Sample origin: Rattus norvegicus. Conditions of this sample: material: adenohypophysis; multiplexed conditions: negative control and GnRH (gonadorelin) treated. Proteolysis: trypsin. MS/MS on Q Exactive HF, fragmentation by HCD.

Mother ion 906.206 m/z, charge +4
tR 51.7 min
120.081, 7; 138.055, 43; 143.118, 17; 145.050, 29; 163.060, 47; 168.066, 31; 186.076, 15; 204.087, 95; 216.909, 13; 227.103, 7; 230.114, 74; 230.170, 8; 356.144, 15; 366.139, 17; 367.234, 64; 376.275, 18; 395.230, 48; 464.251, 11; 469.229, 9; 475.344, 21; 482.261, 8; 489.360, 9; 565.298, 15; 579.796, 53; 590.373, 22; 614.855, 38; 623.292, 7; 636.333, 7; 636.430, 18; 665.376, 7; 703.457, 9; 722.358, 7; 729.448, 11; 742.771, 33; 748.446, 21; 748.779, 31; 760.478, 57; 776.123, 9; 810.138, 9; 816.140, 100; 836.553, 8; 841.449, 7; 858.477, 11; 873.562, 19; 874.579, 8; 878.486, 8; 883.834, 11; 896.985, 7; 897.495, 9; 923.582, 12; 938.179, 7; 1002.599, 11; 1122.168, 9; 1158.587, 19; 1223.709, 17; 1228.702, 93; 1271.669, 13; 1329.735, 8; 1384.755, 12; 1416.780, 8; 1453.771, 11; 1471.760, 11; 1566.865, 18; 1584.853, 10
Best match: (tmt)-LSALDNLLN(HexNAc2Hex6)HSSIFLK(tmt)
Reliability: 90%
Close rivals: nothing close
Mods: a TMT 6/10/11-plex tag on the N-terminus, an N-glycan of composition HexNAc2Hex6 on N9 and a TMT 6/10/11-plex tag on K16; Chemical formula: C149[13C]8H259N25[15N]2O68; Monoisotopic mass: 3620.7848 Da; Share of listed intensity explained: 34%; Bond coverage: 6 of 15; Source protein: Hypoxia up-regulated protein 1 (Hyou1, Q63617); Location: 822-837; Species: Rattus norvegicus; Residues the ladder does not order: L1-D5, N6-H10, S12-I13
Peak annotations: 376.275 y1 +K(tmt), 489.360 y2 +L, 636.430 y3 +F, 836.553 y5 +SI, 923.582 y6 +S, 729.448 b5, 138.055 HexNAc fragment, 168.066 HexNAc-2H2O, 186.076 HexNAc-H2O, 204.087 HexNAc, 366.139 HexHexNAc, 748.446 Y0+++, 816.140 Y1+++, 883.834 Y2+++, 1122.168 Y0++, 1223.709 Y1++, 120.081 immonium F, 230.170 cleaved tag, 748.779 Y0+++ isotope